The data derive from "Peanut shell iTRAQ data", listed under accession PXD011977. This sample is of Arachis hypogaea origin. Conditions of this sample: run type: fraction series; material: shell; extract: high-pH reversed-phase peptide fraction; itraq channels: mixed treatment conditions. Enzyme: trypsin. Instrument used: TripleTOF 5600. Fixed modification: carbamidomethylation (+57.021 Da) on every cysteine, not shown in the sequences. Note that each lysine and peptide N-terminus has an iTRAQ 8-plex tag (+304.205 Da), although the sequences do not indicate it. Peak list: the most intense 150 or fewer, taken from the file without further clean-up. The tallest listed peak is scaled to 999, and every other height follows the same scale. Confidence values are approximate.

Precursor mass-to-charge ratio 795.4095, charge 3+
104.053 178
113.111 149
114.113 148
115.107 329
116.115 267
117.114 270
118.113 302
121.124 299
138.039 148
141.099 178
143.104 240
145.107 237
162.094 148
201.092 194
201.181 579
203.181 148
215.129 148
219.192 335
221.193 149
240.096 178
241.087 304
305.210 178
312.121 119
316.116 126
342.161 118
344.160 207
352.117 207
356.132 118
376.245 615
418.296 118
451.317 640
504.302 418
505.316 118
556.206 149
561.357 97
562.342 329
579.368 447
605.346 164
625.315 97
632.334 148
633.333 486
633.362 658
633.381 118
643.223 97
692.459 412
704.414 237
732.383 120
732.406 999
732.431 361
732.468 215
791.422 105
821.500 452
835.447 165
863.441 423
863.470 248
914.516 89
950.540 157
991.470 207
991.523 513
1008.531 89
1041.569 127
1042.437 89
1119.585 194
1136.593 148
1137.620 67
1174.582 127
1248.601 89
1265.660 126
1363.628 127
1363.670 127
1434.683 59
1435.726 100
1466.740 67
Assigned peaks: 633.362 = b3; 451.317 = y1; 376.245 = b1; 991.523 = b6; 633.333 = y8(2+); 821.500 = y4; 579.368 = y2; 504.302 = b2; 692.459 = y3; 732.431 = b4; 115.107 = reporter ion; 562.342 = y2-17; 118.113 = reporter ion; 117.114 = reporter ion; 116.115 = reporter ion; 863.470 = b5; 1119.585 = b7; 104.053 = immonium M; 305.210 = cleaved tag; 605.346 = a3; 950.540 = y5; 113.111 = reporter ion; 114.113 = reporter ion; 1136.593 = y7; 1363.628 = b9; 316.116 = internal EDA; 1265.660 = y8; 1248.601 = b8; 1434.683 = b10
Leading candidate: AQEVMQQEDAEELQK
Confidence in the match: 99%
PTMs: only the fixed ones | Theoretical neutral mass: 2383.2151 Da | Error: -3.5 ppm | Bonds covered: 14 of 14 | Order not fixed by the main ion series: none